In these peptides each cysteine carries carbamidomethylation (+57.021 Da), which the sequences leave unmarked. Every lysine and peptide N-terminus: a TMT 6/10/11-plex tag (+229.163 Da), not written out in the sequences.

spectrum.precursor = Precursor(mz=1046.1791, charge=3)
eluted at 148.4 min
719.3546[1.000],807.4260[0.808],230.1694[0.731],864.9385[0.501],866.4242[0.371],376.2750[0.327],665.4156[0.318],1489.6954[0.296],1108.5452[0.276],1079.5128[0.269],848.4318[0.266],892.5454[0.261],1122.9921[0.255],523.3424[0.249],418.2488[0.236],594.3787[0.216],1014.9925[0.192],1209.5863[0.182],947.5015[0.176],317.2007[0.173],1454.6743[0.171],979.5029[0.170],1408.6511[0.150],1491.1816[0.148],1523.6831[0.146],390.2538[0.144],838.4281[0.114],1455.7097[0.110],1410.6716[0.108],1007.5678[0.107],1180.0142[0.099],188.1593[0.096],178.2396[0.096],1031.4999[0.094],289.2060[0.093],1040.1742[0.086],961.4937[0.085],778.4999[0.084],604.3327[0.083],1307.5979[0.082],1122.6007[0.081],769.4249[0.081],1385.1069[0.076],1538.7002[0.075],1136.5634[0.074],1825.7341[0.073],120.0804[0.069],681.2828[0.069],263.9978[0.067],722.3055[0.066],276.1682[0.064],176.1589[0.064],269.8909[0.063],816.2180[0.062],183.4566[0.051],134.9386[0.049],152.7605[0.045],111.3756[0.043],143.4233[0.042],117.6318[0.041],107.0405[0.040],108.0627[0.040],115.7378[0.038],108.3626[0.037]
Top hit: STWDFIEGGADDSFTRDDNIAAFK
Probability correct: 99%
Also possible: none found
PTMs: only the fixed ones | Formula: C134[13C]8H208N32[15N]2O46 | Calculated mass: 3135.5191 Da | Error: -1.2 ppm | Explained intensity: 75% | Bonds covered: 17 of 23 | From protein: FMN hydroxy acid dehydrogenase domain-containing protein (HAO2, A0ABI8A0E3) | Position in protein: 20-43 | Residues whose order the peaks leave open: G8-D11, S13-R16
Peak labels:
719.3546[1.000] [b4],807.4260[0.808] [y12^2],230.1694[0.731] [tag ion],864.9385[0.501] [y13^2],866.4242[0.371] [b5],376.2750[0.327] [y1],665.4156[0.318] [y4],1489.6954[0.296] [unassigned],1108.5452[0.276] [b7],1079.5128[0.269] [y18^2],848.4318[0.266] [unassigned],892.5454[0.261] [y6],1122.9921[0.255] [b18^2],523.3424[0.249] [y2],418.2488[0.236] [b2],594.3787[0.216] [y3],1014.9925[0.192] [y17^2],1209.5863[0.182] [y20^2],947.5015[0.176] [unassigned],317.2007[0.173] [b1],1454.6743[0.171] [unassigned],979.5029[0.170] [b6],1408.6511[0.150] [b11],1491.1816[0.148] [unassigned],1523.6831[0.146] [b12],390.2538[0.144] [a2],838.4281[0.114] [a5],1455.7097[0.110] [unassigned],1410.6716[0.108] [y23^2],1007.5678[0.107] [y7],1180.0142[0.099] [b19^2],188.1593[0.096] [unassigned],178.2396[0.096] [unassigned],1031.4999[0.094] [unassigned],289.2060[0.093] [a1],1040.1742[0.086] [precursor-H2O^3],961.4937[0.085] [b6-H2O],778.4999[0.084] [y5],604.3327[0.083] [b3],1307.5979[0.082] [b22^2],1122.6007[0.081] [y8],769.4249[0.081] [unassigned],1385.1069[0.076] [unassigned],1538.7002[0.075] [unassigned],1136.5634[0.074] [unassigned],1825.7341[0.073] [unassigned],120.0804[0.069] [immonium F],681.2828[0.069] [unassigned],263.9978[0.067] [unassigned],722.3055[0.066] [unassigned],276.1682[0.064] [unassigned],176.1589[0.064] [unassigned],269.8909[0.063] [unassigned],816.2180[0.062] [unassigned],183.4566[0.051] [unassigned],134.9386[0.049] [unassigned],152.7605[0.045] [unassigned],111.3756[0.043] [unassigned],143.4233[0.042] [unassigned],117.6318[0.041] [unassigned],107.0405[0.040] [unassigned],108.0627[0.040] [unassigned],115.7378[0.038] [unassigned],108.3626[0.037] [unassigned]

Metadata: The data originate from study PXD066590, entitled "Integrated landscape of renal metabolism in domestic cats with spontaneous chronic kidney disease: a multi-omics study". Source organism: Felis catus. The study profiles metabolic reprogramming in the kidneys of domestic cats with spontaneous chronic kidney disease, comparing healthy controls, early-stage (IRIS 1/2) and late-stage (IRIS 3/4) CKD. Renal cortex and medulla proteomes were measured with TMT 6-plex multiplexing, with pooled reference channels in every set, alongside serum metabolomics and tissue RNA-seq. Sample conditions: material: kidney cortex. The enzyme used for digestion was trypsin. The instrument in this experiment was Orbitrap Fusion Lumos.